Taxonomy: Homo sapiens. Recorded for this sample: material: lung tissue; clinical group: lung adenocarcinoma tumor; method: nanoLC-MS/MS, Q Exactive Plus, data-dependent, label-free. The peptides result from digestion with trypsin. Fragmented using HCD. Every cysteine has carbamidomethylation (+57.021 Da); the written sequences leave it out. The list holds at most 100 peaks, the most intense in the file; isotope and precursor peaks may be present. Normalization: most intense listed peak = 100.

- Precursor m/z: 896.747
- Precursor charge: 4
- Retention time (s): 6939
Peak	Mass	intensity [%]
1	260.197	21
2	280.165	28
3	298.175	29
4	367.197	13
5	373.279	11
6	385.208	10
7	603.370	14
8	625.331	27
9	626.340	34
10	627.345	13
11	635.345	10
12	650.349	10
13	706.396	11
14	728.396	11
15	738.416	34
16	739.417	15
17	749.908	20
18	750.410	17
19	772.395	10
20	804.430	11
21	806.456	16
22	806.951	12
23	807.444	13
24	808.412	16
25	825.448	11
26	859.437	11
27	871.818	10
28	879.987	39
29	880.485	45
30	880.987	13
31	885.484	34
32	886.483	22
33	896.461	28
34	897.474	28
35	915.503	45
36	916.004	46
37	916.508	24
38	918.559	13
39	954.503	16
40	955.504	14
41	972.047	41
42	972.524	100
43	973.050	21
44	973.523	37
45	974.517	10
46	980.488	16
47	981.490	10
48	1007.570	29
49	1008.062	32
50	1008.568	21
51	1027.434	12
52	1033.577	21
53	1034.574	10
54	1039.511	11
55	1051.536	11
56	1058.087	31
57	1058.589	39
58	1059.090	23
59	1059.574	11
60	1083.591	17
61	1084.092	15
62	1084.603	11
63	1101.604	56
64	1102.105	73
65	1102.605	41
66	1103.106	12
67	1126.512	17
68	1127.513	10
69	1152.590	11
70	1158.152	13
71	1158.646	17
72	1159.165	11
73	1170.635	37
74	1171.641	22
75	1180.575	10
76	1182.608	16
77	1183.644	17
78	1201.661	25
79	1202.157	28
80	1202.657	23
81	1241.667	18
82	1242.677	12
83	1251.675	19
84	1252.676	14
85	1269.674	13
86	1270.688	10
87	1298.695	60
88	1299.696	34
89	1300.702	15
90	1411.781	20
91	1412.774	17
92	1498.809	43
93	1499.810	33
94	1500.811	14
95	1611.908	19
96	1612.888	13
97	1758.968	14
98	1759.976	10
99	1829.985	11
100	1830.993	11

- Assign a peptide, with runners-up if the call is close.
    APDKNVIFSPLSISTALAFLSLGAHN[Deamidated]TTLTEILK: 99%

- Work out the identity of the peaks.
  972.524,b_9+
1102.105,y_21++ isotope
1298.695,y_12+
1101.604,y_21++
916.004,y_17++ isotope
915.503,y_17++
880.485,y_16++ isotope
1498.809,y_14+
1102.605,y_21++ 2nd isotope
972.047,y_18++
879.987,y_16++
1058.589,y_20++ isotope
1170.635,y_10+
973.523,b_9+ isotope
1299.696,y_12+ isotope
738.416,b_7+
885.484,b_8+
626.340,b_12-H2O++
1499.810,y_14+ isotope
1058.087,y_20++
1007.570,y_19++
298.175,int. SPL
280.165,int. SPL-H2O
1202.157,y_23++ isotope
625.331,b_6+
1201.661,y_23++
916.508,y_17++ 2nd isotope
1202.657,y_23++ 2nd isotope
1059.090,y_20++ 2nd isotope
1171.641,y_10+ isotope
886.483,b_8+ isotope
260.197,y_2+
1033.577,y_9+
749.908,y_14++
1411.781,y_13+
1611.908,y_15+
1251.675,b_12-H2O+
1241.667,y_11+
750.410,y_14++ isotope
1158.646,y_22++ isotope
1412.774,y_13+ isotope
954.503,b_9-H2O+
806.456,y_15++
1300.702,y_12+ 2nd isotope
739.417,b_7+ isotope
955.504,b_9-H2O+ isotope
1758.968,y_16+
1500.811,y_14+ 2nd isotope
1252.676,b_12-H2O+ isotope
603.370,y_5+
880.987,y_16++ 2nd isotope
918.559,y_8+
1158.152,y_22++
1269.674,b_12+
1242.677,y_11+ isotope
806.951,y_15++ isotope
1103.106,y_21++ 3rd isotope
1829.985,y_17+
706.396,y_13++
373.279,y_3+
1830.993,y_17+ isotope
1034.574,y_9+ isotope
1759.976,y_16+ isotope
635.345,b_12++
1270.688,b_12+ isotope
385.208,int. SPLS

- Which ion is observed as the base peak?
  Assignment for m/z 972.524: b_9+, i.e. the first 9 residues (APDKNVIFS), charge 1+.

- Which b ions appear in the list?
  b6, b7, b8, b9 and b12.

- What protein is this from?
  Alpha-1-antichymotrypsin (SERPINA3, P01011), residues 68 to 101.